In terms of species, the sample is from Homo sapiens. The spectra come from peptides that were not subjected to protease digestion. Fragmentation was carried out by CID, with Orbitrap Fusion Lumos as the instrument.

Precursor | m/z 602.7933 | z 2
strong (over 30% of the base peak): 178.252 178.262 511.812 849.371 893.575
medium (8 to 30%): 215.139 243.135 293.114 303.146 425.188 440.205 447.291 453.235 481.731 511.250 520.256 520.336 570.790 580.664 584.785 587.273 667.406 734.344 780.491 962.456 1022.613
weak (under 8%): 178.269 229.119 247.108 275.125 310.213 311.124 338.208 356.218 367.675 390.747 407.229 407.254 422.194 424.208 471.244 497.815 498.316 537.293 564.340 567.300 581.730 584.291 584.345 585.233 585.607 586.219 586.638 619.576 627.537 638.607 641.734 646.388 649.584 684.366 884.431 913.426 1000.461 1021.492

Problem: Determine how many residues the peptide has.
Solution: 9 residues.

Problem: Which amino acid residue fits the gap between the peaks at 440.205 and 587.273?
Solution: Peak-to-peak difference 147.068; matches phenylalanine (F), residue mass 147.068.

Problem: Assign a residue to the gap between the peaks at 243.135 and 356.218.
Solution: For a gap of 113.083, the match is leucine or isoleucine (L/I), with residue mass 113.084.

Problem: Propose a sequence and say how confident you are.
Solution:
1. EIIDFFHHF - 99%

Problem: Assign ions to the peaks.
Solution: {"a2": 215.139, "b2": 243.135, "y2": 303.146, "b3-18": 338.208, "b3": 356.218, "y5(2+)": 367.675, "y3-18": 422.194, "y6(2+)": 425.188, "y3": 440.205, "b4-18": 453.235, "b4": 471.244, "y7(2+)": 481.731, "b8-18(2+)": 511.250, "b8(2+)": 520.256, "y4": 587.273, "y5": 734.344, "y6": 849.371, "b7-18": 884.431, "y7": 962.456, "b8-18": 1021.492}
Another precursor seems to contribute: RHLLFLLEY (2+), giving y2 311.124, b3 407.254, y3 424.208, b4 520.336, y4 537.293, b5 667.406, y5 684.366, b6 780.491, b7 893.575, b8 1022.613